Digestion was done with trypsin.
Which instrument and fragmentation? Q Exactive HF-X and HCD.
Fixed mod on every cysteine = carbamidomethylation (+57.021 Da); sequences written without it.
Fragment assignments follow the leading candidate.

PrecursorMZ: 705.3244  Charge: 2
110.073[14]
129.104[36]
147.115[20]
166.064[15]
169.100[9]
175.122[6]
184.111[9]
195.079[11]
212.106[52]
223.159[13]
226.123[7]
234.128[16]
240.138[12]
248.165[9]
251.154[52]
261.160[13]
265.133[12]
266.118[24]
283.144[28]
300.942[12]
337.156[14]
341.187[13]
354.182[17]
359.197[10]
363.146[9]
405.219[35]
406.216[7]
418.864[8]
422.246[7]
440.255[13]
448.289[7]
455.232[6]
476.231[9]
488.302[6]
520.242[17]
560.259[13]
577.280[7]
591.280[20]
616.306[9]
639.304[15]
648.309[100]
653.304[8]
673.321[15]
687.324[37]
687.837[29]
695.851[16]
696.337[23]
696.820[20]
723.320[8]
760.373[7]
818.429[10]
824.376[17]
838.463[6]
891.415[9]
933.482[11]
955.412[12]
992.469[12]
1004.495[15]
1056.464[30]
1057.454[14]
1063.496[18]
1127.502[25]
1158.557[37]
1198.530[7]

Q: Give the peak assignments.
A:
immonium H	110.07
y1-H2O	129.10
y1	147.12
a2	184.11
b2-NH3	195.08
b2	212.11
int PAA	240.14
b3-H2O	265.13
b3-NH3	266.12
b3	283.14
b4-NH3	337.16
int PAAT	341.19
b4	354.18
y3-CH4SO	359.20
b5	455.23
y4	560.26
p-CH4SO++	673.32
b7	687.32
y5	723.32
y6-CH4SO	760.37
y6	824.38
y7-CH4SO	891.42
y7	955.41
y8-CH4SO	992.47
y8	1056.46
y9-CH4SO	1063.50
y9	1127.50
y10	1198.53

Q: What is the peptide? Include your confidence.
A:
- NPAATMTYHEM[+15.9949]K, confident, 99%

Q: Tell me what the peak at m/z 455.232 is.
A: For m/z 455.232, the assignment is b5: the first 5 residues (NPAAT), charge 1+.

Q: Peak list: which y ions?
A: y1, y4, y5, y6, y7, y8, y9 and y10.